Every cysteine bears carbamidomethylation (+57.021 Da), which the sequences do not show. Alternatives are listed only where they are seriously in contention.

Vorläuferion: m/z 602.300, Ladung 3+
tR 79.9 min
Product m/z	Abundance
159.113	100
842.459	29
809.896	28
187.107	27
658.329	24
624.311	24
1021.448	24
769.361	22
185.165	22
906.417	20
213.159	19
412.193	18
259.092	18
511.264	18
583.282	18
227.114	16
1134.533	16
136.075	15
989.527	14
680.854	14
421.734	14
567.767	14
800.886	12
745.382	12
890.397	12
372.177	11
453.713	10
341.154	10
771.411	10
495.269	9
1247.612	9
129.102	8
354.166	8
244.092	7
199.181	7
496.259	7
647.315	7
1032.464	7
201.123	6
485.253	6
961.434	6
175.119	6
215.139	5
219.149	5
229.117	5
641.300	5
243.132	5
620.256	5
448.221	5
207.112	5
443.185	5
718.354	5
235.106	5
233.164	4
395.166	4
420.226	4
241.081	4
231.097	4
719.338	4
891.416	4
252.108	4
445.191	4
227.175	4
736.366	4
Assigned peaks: 175.119: y1 | 583.282: y5 | 769.361: y6 | 906.417: y7 | 453.713: y7^2 | 1021.448: y8 | 1134.533: y9 | 567.767: y9^2 | 1247.612: y10 | 624.311: y10^2 | 680.854: y11^2 | 745.382: y12^2 | 809.896: y13^2 | 187.107: b2 | 445.191: b4 | 736.366: y12-H2O^2 | 800.886: y13-H2O^2 | 159.113: a2 | 199.181: int. IL-CO | 201.123: int. VE-CO | 215.139: int. EI-CO | 227.175: int. IL | 229.117: int. VE | 231.097: int. EE-CO | 241.081: int. EE-H2O | 243.132: int. EI | 259.092: int. EE | 354.166: int. EEI-H2O | 372.177: int. EEI | 136.075: imm(Y)
Candidate peptides:
1. SVEEILLDHWSTYGR - 99%
PTMs: none
Formula: C81H121N21O26
Intensity explained: 58%
Organism: Nasonia vitripennis
Order taken from the database: S1-V2, S11-G14

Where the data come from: The sample material stems from Nasonia vitripennis. The protease here was trypsin. Which instrument? Q Exactive HF.